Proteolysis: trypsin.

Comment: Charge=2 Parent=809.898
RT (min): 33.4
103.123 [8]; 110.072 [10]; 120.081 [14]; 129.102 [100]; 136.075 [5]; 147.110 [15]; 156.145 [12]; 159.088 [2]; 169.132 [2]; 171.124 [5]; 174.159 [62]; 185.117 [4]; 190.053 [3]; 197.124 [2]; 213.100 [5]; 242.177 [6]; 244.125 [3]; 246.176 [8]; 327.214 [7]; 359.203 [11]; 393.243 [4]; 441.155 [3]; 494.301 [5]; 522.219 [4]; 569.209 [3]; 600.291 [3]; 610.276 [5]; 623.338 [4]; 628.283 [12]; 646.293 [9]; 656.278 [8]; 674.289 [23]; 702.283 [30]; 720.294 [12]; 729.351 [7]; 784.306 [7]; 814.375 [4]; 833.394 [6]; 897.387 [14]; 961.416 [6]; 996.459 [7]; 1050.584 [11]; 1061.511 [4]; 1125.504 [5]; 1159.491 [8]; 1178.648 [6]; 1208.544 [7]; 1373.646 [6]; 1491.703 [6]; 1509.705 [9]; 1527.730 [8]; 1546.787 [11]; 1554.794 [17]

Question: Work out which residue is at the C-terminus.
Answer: Lysine (K)

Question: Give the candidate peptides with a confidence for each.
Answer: [+42.0106]-M[+15.9949]NHQSQIVETFVK, very high

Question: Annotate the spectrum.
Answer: 147.11 y1; 393.24 y3; 494.30 y4; 623.34 y5; 1050.58 y9; 1178.65 y10; 190.05 b1; 441.16 b3; 569.21 b4; 784.31 b6; 897.39 b7; 996.46 b8; 1125.50 b9; 129.10 y1-H2O; 833.39 b7-CH4SO; 1208.54 b10-H2O; 110.07 immonium H; 120.08 immonium F

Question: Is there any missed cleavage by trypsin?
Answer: Missed sites: 0.

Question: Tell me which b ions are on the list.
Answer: b1, b3, b4, b6, b7, b8 and b9.